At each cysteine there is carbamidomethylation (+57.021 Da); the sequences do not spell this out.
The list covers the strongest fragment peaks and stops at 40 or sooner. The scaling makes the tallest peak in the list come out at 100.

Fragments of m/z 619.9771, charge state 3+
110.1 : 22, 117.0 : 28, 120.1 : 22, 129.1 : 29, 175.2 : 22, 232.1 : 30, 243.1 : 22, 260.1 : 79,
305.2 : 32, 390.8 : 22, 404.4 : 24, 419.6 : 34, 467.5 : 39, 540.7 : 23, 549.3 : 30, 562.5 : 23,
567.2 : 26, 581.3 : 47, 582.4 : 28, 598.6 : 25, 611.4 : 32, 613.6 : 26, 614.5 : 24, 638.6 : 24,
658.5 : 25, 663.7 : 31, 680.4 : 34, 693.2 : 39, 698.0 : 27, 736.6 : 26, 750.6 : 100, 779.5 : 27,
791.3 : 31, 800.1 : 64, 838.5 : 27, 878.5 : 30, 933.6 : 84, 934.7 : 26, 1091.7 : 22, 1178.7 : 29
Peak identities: y15++ at 750.6, y9 at 933.6, b2 at 260.1, y16++ at 800.1, y5 at 581.3, y9++ at 467.5, y6 at 680.4, y3 at 305.2, a2 at 232.1, y12 or b12 at 1178.7, y1-H2O at 129.1, y7 at 779.5, y9 iso1 at 934.7, y13++ at 658.5, b11++ at 540.7, imm. H at 110.1, imm. F at 120.1, y11 at 1091.7
ID: VCVPSHSGTPGVVFETGK
How sure: 99%
Alternatives: n/a
PTMs: only the fixed ones
Formula: C81H128N22O26S
Calculated monoisotopic mass: 1856.9091 Da
Share of listed intensity explained: 55%
Bonds covered: 9 of 17
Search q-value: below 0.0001
Protein match: GAF domain-containing protein (TGME49_236510, S8G4T1)
Protein's organism: Toxoplasma gondii
Measured neutral mass: 1856.909 Da
Order taken from the database: V1-C2, P4-S5, H6-S7, G8-T9, P10-G11, F14-E15, T16-K18

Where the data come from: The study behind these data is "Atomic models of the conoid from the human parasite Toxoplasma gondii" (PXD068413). Material from Toxoplasma gondii was analysed. Cleavage enzyme: trypsin. The measurements were made on Orbitrap Eclipse. MS2 resolution: low (0.5 m/z tolerance).